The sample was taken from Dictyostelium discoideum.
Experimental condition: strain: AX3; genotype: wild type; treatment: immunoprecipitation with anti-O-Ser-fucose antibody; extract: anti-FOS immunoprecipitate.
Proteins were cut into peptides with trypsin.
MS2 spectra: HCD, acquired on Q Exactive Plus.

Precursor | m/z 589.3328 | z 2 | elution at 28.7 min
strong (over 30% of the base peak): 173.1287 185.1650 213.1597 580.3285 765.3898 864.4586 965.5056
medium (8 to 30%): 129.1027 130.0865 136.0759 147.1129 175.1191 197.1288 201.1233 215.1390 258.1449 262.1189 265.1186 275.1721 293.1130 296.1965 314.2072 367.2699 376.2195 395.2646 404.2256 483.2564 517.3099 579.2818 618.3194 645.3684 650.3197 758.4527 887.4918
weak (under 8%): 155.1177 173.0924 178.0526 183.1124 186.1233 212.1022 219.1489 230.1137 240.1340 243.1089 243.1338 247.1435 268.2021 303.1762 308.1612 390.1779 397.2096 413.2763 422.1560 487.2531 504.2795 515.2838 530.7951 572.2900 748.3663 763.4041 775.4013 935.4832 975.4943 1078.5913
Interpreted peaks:
y1 +K 147.1129
y2 +Q 275.1721
y3 +T 376.2195
y4 +Q 504.2795
y5 +N 618.3194
y6 +F 765.3898
y7 +V 864.4586
y8 +T 965.5056
y8++ 483.2564
y9 +L 1078.5913
b2 +VL 213.1597
b3 +T 314.2072
b4 +V 413.2763
y1-H2O 129.1027
y1-NH3 130.0865
y2-NH3 258.1449
y4-NH3 487.2531
y6-NH3 748.3663
y9-H2O++ 530.7951
b3-H2O 296.1965
b4-H2O 395.2646
a2 185.1650
p-H2O++ 580.3285
internal TV-CO 173.1287
internal TV-H2O 183.1124
internal LT-H2O 197.1288
internal TV 201.1233
internal QT-H2O 212.1022
internal LT 215.1390
internal VF-CO 219.1489
internal QT 230.1137
internal NQ 243.1089
internal VF 247.1435
internal FN 262.1189
internal FNQ 390.1779
Hits:
  VLTVFNQTQK (confident)
Modifications: none
Source protein: Large ribosomal subunit protein uL29 (rpl35, Q54J23)
Position in protein: 58-67
Organism: Dictyostelium discoideum
Stretches of unproven order: none
Probably co-isolated: YEELQITAGR (2+), giving y1 175.1191, b2 293.1130, y3 303.1762, y4 404.2256, b3 422.1560, y5 517.3099, y6 645.3684, y7 758.4527, y8 887.4918